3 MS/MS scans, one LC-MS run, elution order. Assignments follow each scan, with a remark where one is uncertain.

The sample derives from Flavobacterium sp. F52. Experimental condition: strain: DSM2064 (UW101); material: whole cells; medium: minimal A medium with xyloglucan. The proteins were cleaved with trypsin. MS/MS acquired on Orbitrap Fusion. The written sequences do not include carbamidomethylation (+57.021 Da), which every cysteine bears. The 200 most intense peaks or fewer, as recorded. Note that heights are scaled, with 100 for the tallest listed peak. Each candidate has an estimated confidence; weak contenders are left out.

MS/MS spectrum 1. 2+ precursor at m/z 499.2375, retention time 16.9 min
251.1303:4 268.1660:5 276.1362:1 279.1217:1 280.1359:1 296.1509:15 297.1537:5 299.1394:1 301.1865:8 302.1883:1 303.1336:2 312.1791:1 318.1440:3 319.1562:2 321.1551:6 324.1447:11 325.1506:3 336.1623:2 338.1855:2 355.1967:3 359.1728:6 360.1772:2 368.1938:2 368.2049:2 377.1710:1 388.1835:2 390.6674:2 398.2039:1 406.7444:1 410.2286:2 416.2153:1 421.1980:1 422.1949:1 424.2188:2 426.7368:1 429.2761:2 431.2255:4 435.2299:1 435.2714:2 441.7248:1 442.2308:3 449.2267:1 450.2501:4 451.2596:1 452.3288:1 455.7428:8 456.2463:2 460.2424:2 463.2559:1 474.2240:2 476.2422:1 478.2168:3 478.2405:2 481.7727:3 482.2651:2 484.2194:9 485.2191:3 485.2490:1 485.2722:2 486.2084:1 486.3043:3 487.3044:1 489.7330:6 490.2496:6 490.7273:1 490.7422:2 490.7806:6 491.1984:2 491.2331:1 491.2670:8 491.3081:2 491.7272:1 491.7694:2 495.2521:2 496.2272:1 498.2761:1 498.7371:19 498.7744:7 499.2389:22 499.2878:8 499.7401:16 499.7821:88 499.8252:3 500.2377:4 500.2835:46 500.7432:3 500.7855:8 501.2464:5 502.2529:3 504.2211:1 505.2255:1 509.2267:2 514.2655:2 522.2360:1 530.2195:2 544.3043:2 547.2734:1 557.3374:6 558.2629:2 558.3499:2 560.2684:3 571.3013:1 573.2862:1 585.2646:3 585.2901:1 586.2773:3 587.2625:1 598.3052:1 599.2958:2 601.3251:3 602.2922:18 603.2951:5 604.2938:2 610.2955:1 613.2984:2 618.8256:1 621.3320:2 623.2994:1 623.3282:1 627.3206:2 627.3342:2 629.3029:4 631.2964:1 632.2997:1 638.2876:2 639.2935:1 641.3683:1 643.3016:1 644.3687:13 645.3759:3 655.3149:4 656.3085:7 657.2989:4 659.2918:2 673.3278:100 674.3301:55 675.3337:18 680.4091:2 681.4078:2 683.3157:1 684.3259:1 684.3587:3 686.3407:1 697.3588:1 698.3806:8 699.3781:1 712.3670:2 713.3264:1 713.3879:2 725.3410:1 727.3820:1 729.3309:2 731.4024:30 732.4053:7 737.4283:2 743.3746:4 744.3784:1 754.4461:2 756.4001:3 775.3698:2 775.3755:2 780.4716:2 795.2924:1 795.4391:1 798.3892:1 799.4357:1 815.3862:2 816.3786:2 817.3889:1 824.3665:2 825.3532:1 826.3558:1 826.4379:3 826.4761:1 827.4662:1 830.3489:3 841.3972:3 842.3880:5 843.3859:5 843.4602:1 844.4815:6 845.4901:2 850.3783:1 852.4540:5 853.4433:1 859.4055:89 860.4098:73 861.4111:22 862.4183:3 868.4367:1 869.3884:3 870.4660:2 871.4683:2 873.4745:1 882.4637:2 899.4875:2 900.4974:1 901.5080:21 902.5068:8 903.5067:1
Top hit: HWATYYR at M+1
Match confidence: strong
Assigned peaks: 296.15 a2, 297.15 a2 M+1, 321.16 y2-NH3, 324.14 b2, 325.15 b2 M+1, 338.19 y2, 359.17 WAT internal, 360.18 WAT internal M+1, 377.17 b3-H2O, 421.20 y6-H2O 2+, 478.22 b4-H2O, 484.22 y3-NH3, 485.22 y3-NH3 M+1, 489.73 prec-H2O 2+, 496.23 b4, 498.74 prec 2+, 499.24 prec 2+ M+1, 499.74 prec 2+ M+2, 500.24 prec 2+ M+3, 501.25 y3, 502.25 y3 M+1, 522.24 WATY internal, 585.26 y4-NH3, 602.29 y4, 603.30 y4 M+1, 604.29 y4 M+2, 631.30 a5, 632.30 a5 M+1, 655.31 y5-H2O, 656.31 y5-NH3, 659.29 b5, 673.33 y5, 674.33 y5 M+1, 675.33 y5 M+2, 841.40 y6-H2O, 842.39 y6-NH3, 843.39 y6-NH3 M+1, 859.41 y6, 860.41 y6 M+1, 861.41 y6 M+2, 862.42 y6 M+3

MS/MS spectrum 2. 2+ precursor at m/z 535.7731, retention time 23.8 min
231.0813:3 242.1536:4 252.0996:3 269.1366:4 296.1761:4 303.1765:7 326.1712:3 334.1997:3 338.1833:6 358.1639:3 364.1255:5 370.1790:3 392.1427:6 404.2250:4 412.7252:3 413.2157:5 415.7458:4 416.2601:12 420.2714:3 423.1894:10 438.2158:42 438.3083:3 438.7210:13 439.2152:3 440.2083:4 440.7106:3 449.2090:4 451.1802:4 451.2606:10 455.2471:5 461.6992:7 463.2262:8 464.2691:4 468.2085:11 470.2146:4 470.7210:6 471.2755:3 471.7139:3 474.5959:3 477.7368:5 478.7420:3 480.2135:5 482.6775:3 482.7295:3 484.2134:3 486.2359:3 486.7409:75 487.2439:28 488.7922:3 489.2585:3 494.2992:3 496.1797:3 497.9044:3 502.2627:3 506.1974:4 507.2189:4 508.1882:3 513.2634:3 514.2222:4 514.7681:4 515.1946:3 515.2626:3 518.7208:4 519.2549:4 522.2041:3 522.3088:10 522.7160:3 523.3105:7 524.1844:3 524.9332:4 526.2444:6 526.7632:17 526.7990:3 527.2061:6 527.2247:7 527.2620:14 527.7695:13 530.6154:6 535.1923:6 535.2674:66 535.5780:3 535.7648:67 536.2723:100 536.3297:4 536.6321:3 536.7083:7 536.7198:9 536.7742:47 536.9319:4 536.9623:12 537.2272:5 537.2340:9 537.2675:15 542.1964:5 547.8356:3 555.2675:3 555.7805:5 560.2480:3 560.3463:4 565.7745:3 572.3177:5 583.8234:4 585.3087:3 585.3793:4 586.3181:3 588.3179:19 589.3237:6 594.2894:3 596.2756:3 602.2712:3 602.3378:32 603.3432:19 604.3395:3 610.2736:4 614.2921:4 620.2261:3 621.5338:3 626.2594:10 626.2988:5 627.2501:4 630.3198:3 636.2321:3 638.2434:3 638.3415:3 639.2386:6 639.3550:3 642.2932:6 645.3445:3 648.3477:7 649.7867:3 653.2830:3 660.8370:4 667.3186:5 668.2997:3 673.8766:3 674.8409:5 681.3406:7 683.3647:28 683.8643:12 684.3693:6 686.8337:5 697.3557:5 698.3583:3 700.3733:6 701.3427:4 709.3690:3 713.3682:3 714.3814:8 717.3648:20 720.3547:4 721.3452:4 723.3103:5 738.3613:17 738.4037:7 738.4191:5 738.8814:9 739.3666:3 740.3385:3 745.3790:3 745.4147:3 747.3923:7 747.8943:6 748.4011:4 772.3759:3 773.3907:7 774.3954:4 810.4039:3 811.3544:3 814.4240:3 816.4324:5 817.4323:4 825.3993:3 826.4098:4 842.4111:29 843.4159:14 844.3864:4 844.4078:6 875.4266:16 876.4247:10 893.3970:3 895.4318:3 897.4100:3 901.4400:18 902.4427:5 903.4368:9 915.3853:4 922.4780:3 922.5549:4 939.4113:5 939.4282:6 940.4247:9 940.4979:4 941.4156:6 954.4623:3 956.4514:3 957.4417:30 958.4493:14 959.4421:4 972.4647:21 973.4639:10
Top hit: no confident match

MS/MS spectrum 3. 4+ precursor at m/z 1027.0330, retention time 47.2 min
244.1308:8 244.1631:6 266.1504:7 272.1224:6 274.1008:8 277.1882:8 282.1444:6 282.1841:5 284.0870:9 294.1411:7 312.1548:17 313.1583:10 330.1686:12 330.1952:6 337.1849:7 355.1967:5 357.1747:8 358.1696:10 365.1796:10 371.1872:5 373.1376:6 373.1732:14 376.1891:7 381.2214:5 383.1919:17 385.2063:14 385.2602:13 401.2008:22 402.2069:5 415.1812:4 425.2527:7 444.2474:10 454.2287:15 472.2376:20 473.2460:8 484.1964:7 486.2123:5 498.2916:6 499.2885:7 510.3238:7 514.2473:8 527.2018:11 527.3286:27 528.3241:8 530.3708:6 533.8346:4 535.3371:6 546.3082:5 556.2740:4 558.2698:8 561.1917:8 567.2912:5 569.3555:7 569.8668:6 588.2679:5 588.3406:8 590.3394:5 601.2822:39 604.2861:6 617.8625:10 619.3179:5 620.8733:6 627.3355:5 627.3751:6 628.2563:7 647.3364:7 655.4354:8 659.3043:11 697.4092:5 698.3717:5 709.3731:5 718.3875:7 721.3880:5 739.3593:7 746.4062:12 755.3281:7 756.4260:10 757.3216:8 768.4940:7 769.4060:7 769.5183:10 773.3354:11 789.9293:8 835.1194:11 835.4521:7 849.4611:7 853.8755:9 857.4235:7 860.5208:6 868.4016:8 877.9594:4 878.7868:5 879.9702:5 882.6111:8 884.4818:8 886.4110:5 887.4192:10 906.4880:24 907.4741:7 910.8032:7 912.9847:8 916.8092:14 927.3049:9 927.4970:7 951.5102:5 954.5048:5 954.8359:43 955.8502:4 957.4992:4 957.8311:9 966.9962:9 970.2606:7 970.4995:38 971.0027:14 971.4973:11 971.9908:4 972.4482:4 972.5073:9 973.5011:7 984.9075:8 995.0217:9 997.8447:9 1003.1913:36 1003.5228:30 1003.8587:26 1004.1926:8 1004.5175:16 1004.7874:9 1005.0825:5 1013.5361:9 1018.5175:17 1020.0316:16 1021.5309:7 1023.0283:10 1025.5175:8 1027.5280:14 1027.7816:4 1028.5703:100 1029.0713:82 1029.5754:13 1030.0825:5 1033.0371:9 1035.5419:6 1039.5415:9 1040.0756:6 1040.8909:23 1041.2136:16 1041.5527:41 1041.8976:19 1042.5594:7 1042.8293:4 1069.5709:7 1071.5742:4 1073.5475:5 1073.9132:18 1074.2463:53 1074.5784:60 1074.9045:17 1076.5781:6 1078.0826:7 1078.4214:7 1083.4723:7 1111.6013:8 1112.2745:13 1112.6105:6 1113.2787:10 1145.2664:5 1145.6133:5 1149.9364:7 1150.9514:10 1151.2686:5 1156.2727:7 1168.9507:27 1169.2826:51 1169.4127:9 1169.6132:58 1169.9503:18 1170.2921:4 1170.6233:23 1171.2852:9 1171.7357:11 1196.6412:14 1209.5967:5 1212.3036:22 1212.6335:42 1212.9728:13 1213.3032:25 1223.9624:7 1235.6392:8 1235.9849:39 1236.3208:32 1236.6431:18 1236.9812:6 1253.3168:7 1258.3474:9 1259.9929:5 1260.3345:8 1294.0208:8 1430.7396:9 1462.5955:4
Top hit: not identified